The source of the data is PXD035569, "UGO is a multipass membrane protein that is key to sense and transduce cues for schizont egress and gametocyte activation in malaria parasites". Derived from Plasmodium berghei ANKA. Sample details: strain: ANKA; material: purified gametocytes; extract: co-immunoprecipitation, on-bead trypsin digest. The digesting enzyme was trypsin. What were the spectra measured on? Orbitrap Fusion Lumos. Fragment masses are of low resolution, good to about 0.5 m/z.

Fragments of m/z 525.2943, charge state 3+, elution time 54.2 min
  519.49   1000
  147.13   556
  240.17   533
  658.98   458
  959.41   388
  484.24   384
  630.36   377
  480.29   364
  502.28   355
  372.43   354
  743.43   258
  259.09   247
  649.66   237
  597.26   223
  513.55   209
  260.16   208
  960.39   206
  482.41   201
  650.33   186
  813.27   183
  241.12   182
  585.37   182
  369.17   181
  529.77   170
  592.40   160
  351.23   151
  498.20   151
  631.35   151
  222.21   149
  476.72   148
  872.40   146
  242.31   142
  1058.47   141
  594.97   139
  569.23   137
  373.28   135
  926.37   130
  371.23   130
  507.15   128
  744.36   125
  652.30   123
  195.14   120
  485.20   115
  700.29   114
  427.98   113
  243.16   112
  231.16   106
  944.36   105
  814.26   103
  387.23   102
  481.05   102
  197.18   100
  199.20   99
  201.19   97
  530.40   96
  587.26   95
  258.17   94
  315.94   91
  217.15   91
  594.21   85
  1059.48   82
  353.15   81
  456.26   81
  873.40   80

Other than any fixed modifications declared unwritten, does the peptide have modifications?
No modification to report.

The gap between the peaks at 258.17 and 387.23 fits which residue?
Subtraction gives 129.06, which matches the residue mass of glutamate (E) (129.04).

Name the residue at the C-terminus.
Lysine, i.e. K.

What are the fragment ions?
147.13: y1, 260.16: y2, 373.28: y3, 502.28: y4, 630.36: y5, 743.43: y6, 372.43: y6++, 959.41: y8, 480.29: y8++, 529.77: y9++, 594.21: y10++, 658.98: y11++, 258.17: b2, 387.23: b3, 944.36: b8, 484.24: y4-H2O, 240.17: b2-H2O, 369.17: b3-H2O, 498.20: b4-H2O, 597.26: b5-H2O, 926.37: b8-H2O, 592.40: b10-H2O++, 587.26: a5, 519.49: parent-H2O+++, 485.20: y4-H2O iso1, 631.35: y5 iso1, 744.36: y6 iso1, 960.39: y8 iso1

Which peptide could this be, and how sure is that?
EKEEVSELKELLK
Posterior probability: 0.99
Not ruled out: none in contention

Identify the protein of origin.
Plasmodium RESA N-terminal domain-containing protein (PBANKA_1229000, A0A509AMG6), residues 1079 to 1091.

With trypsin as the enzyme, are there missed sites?
2, after K2 and K9.